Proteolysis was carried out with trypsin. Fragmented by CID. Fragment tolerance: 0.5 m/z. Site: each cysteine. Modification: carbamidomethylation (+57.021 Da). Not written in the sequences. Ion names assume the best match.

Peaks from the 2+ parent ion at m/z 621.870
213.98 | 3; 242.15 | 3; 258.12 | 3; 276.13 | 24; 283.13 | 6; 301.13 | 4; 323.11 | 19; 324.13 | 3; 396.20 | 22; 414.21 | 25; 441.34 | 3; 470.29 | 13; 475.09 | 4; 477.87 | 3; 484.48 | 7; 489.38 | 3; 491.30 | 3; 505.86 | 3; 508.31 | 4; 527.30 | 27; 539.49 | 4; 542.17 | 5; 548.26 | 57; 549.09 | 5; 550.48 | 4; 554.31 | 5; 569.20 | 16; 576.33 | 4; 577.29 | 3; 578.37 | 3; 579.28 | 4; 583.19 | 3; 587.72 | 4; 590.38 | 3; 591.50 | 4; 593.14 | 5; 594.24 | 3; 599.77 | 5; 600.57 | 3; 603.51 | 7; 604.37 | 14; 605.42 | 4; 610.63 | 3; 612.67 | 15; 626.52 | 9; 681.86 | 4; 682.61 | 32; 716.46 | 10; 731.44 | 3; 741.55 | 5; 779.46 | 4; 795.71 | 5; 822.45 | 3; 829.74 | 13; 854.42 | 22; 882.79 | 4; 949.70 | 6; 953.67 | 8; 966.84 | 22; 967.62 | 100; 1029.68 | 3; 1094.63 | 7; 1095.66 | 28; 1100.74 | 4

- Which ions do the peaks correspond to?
  276.13  y2 +KE
716.46  y6
829.74  y7 +L
1029.68  y9 +SL
1100.74  y10 +A
213.98  b2 +[Carbamyl]-VA
301.13  b3 +S
414.21  b4 +L
527.30  b5 +L
626.52  b6 +V
741.55  b7 +D
854.42  b8 +L
967.62  b9 +L
1095.66  b10 +K
548.26  b10^2
258.12  y2-18
283.13  b3-18
396.20  b4-18
949.70  b9-18
612.67  p-18^2

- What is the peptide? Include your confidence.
  [Carbamyl]-VASLLVDLLKE (confidence 90%)

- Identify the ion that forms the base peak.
  The identity of the m/z 967.62 peak is b9: the first 9 residues (VASLLVDLL), charge 1+.

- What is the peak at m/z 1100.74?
  The signal at m/z 1100.74 is annotated y10: the last 10 residues (ASLLVDLLKE), charge 1+.

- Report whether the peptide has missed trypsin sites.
  1 left uncut: after K10.